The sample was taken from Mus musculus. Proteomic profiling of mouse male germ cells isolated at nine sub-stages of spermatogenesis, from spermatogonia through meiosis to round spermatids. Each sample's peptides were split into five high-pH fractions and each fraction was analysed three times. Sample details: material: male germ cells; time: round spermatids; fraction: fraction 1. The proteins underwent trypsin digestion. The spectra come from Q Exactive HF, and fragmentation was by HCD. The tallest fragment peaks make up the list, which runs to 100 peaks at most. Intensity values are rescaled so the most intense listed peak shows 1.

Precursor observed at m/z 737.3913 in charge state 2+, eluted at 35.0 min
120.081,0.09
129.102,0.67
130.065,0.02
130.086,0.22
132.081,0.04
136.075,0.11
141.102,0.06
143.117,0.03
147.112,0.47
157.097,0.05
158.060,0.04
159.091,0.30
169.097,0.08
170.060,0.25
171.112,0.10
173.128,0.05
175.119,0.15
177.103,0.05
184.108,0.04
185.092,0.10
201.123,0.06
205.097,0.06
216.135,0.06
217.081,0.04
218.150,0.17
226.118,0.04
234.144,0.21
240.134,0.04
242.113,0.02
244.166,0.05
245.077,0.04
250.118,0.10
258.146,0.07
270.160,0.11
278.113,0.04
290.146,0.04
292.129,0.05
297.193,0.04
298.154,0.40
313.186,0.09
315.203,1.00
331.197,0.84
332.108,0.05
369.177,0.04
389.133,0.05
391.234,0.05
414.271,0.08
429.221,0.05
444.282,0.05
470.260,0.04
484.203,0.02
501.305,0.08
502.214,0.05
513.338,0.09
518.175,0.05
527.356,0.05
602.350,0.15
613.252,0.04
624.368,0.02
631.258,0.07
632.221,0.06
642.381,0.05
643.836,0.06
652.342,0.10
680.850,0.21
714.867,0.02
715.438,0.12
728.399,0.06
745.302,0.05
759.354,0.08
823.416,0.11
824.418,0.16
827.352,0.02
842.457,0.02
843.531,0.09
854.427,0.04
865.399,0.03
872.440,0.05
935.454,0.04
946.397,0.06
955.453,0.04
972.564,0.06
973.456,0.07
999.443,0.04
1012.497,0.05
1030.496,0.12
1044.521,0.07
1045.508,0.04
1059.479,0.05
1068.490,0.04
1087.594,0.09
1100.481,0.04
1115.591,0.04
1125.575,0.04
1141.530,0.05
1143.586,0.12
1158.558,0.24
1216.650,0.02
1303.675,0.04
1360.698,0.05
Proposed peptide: IGSEDEKLTGLPSK
ID confidence: secure
Modified residues: none; Chemical formula: C63H108N16O24; Protein: Tyrosine-protein phosphatase non-receptor type 2 (Ptpn2, Q06180); Protein's organism: Mus musculus; Observed mass: 1472.768 Da
Labelled peaks: 147.112 y1, 234.144 y2, 331.197 y3, 444.282 y4, 501.305 y5, 602.350 y6, 715.438 y7, 843.531 y8, 972.564 y9, 1087.594 y10, 1216.650 y11, 1303.675 y12, 652.342 y12(2+), 1360.698 y13, 680.850 y13(2+), 171.112 b2, 258.146 b3, 502.214 b5, 631.258 b6, 759.354 b7, 872.440 b8, 1030.496 b10, 1143.586 b11, 129.102 y1-H2O, 130.086 y1-NH3, 216.135 y2-H2O, 313.186 y3-H2O, 643.836 y12-NH3(2+), 240.134 b3-H2O, 369.177 b4-H2O, 484.203 b5-H2O, 613.252 b6-H2O, 854.427 b8-H2O, 1012.497 b10-H2O, 1125.575 b11-H2O, 143.117 a2, 1115.591 a11, 728.399 precursor-H2O(2+), 332.108 int. SED, 389.133 int. GSED
Looks chimeric with: WKNSDEADLVPAK, 2+, precursor 736.87. Ions: 218.150 y2, 315.203 y3, 414.271 y4, 429.221 b3, 527.356 y5, 642.381 y6, 842.457 y8, 1044.521 y10, 1059.479 b9, 1158.558 y11